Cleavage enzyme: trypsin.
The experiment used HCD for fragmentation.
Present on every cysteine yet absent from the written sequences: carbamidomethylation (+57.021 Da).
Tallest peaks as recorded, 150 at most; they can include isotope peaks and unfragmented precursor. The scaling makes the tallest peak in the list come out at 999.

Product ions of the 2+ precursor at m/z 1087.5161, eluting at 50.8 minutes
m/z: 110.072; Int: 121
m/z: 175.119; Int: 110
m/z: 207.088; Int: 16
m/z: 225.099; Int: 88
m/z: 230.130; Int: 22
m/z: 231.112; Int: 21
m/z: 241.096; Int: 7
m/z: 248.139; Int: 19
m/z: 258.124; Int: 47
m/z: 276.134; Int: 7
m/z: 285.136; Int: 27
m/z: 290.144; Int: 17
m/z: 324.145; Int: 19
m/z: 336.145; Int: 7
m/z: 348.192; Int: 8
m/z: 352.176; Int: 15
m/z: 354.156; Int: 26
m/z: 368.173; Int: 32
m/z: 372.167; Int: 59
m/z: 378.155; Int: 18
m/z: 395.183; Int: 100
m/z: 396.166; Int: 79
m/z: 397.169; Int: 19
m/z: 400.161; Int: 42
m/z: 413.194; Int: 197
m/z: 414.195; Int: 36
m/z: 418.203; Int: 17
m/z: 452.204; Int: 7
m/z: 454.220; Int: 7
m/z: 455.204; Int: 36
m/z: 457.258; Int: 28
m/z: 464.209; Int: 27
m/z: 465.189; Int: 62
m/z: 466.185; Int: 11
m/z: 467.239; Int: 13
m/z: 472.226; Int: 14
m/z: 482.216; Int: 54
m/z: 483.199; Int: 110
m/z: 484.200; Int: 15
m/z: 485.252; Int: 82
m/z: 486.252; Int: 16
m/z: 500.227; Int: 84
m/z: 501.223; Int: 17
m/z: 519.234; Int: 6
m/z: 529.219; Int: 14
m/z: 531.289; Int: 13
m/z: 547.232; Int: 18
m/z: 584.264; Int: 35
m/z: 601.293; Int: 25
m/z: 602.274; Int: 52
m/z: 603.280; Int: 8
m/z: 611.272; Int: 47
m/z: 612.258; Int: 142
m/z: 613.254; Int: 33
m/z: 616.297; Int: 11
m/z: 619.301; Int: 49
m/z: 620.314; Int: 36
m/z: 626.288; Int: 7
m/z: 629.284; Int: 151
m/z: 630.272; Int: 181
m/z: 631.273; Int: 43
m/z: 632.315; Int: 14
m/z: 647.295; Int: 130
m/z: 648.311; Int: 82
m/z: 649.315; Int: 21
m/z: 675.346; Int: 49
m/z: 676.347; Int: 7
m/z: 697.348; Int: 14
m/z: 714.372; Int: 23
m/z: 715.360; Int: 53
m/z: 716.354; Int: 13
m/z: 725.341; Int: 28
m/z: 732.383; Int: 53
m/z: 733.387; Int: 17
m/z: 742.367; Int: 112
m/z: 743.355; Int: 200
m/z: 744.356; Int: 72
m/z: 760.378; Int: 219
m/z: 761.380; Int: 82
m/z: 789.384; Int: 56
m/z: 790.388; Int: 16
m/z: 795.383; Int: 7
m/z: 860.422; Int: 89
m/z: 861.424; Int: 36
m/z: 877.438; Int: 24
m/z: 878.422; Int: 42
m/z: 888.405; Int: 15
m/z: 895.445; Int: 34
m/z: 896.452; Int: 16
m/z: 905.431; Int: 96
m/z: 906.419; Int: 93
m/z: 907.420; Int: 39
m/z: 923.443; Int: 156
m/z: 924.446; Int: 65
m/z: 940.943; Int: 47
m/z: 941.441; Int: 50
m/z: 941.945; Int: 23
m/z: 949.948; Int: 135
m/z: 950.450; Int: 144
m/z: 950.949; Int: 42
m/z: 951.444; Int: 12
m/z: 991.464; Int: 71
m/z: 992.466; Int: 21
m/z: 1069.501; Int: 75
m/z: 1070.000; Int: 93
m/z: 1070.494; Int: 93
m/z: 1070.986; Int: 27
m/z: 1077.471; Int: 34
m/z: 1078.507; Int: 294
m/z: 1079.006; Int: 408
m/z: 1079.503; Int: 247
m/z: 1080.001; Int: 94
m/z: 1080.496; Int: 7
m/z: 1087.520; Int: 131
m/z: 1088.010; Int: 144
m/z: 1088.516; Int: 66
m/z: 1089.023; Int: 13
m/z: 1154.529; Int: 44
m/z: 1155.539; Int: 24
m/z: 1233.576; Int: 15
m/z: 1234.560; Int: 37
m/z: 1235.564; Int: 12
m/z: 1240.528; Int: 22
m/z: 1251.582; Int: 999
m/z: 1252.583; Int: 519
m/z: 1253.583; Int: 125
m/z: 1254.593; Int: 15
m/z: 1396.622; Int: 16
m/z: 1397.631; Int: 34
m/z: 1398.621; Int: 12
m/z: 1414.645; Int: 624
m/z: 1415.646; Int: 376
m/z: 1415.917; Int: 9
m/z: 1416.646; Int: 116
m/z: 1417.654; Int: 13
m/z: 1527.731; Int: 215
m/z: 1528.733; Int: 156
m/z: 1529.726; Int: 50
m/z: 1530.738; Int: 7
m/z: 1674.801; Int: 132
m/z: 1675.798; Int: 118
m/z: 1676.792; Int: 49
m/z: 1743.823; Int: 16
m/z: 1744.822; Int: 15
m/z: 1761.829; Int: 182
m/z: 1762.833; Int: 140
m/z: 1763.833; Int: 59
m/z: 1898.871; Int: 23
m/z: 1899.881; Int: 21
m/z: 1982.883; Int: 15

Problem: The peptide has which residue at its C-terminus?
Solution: That is arginine (R).

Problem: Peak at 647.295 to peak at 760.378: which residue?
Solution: The step is 113.083; leucine or isoleucine (L/I) has residue mass 113.084 and matches it.

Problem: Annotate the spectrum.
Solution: immonium H (110.072) | y1 (175.119) | int HS-H2O (207.088) | int HS (225.099) | a2 (248.139) | b2-H2O (258.124) | b2 (276.134) | int FH (285.136) | y2 (290.144) | int SFI (348.192) | int FHS-H2O (354.156) | int FHS (372.167) | b3-H2O (395.183) | b3-NH3 (396.166) | b3-NH3 isotope (397.169) | b3 (413.194) | b3 isotope (414.195) | y3 (418.203) | b4-H2O (482.216) | b4-NH3 (483.199) | b4-NH3 isotope (484.200) | int HSFI (485.252) | int HSFI isotope (486.252) | b4 (500.227) | int FHSF (519.234) | y4 (531.289) | y5-NH3 (601.293) | a5 (619.301) | y11^2 (626.288) | b5-H2O (629.284) | b5-NH3 (630.272) | b5-NH3 isotope (631.273) | b5 (647.295) | y6 (675.346) | y6 isotope (676.347) | a6 (732.383) | a6 isotope (733.387) | b6-H2O (742.367) | b6-NH3 (743.355) | b6-NH3 isotope (744.356) | b6 (760.378) | b6 isotope (761.380) | y7 (789.384) | y7 isotope (790.388) | y8 (860.422) | y8 isotope (861.424) | a7 (895.445) | a7 isotope (896.452) | b7-H2O (905.431) | b7-NH3 (906.419) | b7-NH3 isotope (907.420) | b7 (923.443) | b7 isotope (924.446) | y16-H2O^2 (940.943) | y16-H2O^2 isotope (941.441) | y16-H2O^2 2nd isotope (941.945) | y16^2 (949.948) | y16^2 isotope (950.450) | y16^2 2nd isotope (950.949) | y16^2 3rd isotope (951.444) | y9 (991.464) | y9 isotope (992.466) | precursor-H2O^2 (1078.507) | precursor-H2O^2 isotope (1079.006) | precursor-H2O^2 2nd isotope (1079.503) | precursor-H2O^2 3rd isotope (1080.001) | y10 (1154.529) | y10 isotope (1155.539) | y11-H2O (1233.576) | y11-NH3 (1234.560) | y11-NH3 isotope (1235.564) | y11 (1251.582) | y11 isotope (1252.583) | y11 2nd isotope (1253.583) | y11 3rd isotope (1254.593) | y12-H2O (1396.622) | y12 (1414.645) | y12 isotope (1415.646) | y12 2nd isotope (1416.646) | y12 3rd isotope (1417.654) | y13 (1527.731) | y13 isotope (1528.733) | y13 2nd isotope (1529.726) | y13 3rd isotope (1530.738) | y14 (1674.801) | y14 isotope (1675.798) | y14 2nd isotope (1676.792) | y15-H2O (1743.823) | y15-H2O isotope (1744.822) | y15 (1761.829) | y15 isotope (1762.833) | y15 2nd isotope (1763.833) | b17-NH3 (1982.883)

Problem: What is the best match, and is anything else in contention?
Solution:
  QFHSFIYPYMANGSLQDR, probability 0.99

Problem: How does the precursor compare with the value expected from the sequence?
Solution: theoretical_mz=1087.5098; error=+5.8 ppm.

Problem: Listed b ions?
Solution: b2, b3, b4, b5, b6 and b7.